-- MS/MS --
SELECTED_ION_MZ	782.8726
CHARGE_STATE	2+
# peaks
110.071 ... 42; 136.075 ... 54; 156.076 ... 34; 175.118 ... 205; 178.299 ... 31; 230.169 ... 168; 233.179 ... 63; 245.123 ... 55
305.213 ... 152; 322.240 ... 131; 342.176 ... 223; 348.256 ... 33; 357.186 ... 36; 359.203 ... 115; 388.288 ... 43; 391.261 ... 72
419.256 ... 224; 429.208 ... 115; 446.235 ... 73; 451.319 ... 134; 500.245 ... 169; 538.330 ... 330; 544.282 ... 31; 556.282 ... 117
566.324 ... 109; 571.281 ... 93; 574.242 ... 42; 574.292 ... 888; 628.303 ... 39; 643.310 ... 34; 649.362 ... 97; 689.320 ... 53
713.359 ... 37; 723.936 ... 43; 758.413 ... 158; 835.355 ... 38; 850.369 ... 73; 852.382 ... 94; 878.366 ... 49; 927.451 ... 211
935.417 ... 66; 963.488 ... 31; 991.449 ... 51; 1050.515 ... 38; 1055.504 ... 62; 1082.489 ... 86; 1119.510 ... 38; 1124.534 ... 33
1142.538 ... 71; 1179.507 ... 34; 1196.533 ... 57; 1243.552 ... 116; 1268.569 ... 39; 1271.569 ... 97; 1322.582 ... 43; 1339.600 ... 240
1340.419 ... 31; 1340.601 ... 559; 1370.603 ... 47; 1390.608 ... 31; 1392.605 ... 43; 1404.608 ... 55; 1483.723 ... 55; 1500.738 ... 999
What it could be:
1. [+304.2071]-NFM[+15.9949]YDQSPSR, 99%
Modifications: a TMTpro tag on the N-terminus and oxidation on M3; Theoretical neutral mass: 1563.7312 Da; Precursor mass error: -0.4 ppm; Bonds covered: 8 of 9; Protein: Nuclear distribution protein nudE homolog 1 (Nde1, Q9CZA6); Protein positions: 276-285; Protein's organism: Mus musculus
Identified fragments: {"Imm-Y": 136.075, "y1": 175.118, "y2-NH3": 245.123, "cleaved tag": 305.213, "y3-NH3": 342.176, "y3": 359.203, "a1": 391.261, "b1": 419.256, "y4-NH3": 429.208, "y4": 446.235, "a2": 538.330, "y5-H2O": 556.282, "b2": 566.324, "y5": 574.292, "b3-CH4SO": 649.362, "y6": 689.320, "b3": 713.359, "y7-NH3": 835.355, "y7": 852.382, "b5-CH4SO": 927.451, "y8-CH4SO": 935.417, "b5": 991.449, "b6-CH4SO": 1055.504, "y9-CH4SO": 1082.489, "b6": 1119.510, "b7-CH4SO": 1142.538}

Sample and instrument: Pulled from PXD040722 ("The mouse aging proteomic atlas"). Species: Mus musculus. The sample: strain: C57BL/6J; genotype: wild type; mixed in run: ages 6, 15, 24 and 30 months. The digest was prepared with trypsin. Instrument: Orbitrap Fusion Lumos.